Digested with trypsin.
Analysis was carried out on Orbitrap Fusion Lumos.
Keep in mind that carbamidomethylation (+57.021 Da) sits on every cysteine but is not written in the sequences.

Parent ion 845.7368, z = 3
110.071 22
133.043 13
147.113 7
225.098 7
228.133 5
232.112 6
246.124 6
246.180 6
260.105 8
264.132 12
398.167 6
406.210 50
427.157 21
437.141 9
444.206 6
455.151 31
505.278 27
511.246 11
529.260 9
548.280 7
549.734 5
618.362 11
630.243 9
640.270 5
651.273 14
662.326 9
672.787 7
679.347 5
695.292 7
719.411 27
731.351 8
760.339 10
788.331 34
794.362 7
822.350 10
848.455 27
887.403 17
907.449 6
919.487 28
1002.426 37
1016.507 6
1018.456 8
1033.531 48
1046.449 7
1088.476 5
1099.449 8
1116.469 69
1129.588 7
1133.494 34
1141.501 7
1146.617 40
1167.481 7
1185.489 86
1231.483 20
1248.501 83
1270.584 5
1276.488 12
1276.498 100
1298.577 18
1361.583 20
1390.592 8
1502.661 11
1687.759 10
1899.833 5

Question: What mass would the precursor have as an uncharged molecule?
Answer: In daltons, 2534.189, from (m/z − 1.00728) × 3.

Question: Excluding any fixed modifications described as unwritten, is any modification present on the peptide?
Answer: No, nothing to report.

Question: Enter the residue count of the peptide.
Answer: Peptide length = 22 residues.

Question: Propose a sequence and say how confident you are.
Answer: DDSHPVHVDNCILNAETLVCVK (99%)

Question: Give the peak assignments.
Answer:
110.071,immonium H
133.043,immonium C(cam)
147.113,y1+
225.098,int(SH)
228.133,int(LN)
232.112,int(VC-CO)
246.180,y2+
260.105,int(VC)
406.210,y3+
427.157,a4+
437.141,b4-H2O+
444.206,b8++
455.151,b4+
505.278,y4+
548.280,int(PVHVD)
549.734,b10-H2O++
618.362,y5+
630.243,b11-NH3++
651.273,b6+
662.326,int(PVHVDN)
695.292,b12++
719.411,y6+
760.339,a7+
788.331,b7+
848.455,y7+
887.403,b8+
919.487,y8+
1002.426,b9+
1016.507,y9-NH3+
1033.531,y9+
1088.476,a10+
1099.449,b10-NH3+
1116.469,b10+
1129.588,y10-NH3+
1146.617,y10+
1248.501,a11+
1276.498,b11+
1502.661,b13+
1687.759,b15+
1899.833,b17-H2O+

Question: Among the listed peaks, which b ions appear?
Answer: b4, b6, b7, b8, b9, b10, b11, b12, b13 and b15.